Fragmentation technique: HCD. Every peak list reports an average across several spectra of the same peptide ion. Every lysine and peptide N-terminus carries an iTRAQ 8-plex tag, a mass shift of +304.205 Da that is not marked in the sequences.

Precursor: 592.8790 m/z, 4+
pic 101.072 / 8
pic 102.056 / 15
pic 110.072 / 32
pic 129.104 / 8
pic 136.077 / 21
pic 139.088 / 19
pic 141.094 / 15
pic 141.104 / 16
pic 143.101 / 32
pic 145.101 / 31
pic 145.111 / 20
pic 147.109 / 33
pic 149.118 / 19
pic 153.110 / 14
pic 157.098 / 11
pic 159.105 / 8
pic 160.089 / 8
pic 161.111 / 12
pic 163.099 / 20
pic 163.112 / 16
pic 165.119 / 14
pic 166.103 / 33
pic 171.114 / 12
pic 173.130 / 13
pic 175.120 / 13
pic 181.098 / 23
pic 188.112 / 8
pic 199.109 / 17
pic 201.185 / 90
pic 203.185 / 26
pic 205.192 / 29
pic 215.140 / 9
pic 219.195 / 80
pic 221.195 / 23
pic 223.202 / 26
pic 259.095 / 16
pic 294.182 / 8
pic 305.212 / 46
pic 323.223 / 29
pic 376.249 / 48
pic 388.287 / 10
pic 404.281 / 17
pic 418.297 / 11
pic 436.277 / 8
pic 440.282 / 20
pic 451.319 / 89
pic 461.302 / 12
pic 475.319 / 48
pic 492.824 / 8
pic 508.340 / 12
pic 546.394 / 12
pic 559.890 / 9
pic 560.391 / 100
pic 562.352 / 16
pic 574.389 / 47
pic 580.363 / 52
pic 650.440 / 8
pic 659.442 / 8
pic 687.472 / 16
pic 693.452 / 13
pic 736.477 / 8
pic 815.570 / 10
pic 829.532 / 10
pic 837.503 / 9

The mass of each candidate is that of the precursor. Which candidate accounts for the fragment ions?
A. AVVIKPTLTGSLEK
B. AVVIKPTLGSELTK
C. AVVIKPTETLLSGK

Answer A: AVVIKPTLTGSLEK. Matched ions (b and y): 10 for A, 7 for B and 8 for C.

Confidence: 99%
Peak labels:
  102.056 imm(E)
  305.212 tag ion
  376.249 b1
  451.319 y1
  475.319 b2
  546.394 a3
  560.391 b5 2+
  562.352 y2-H2O
  574.389 b3
  580.363 y2
  650.440 b7-H2O 2+
  659.442 b7 2+
  687.472 b4
  693.452 y3
  829.532 b11-H2O 2+
  837.503 y5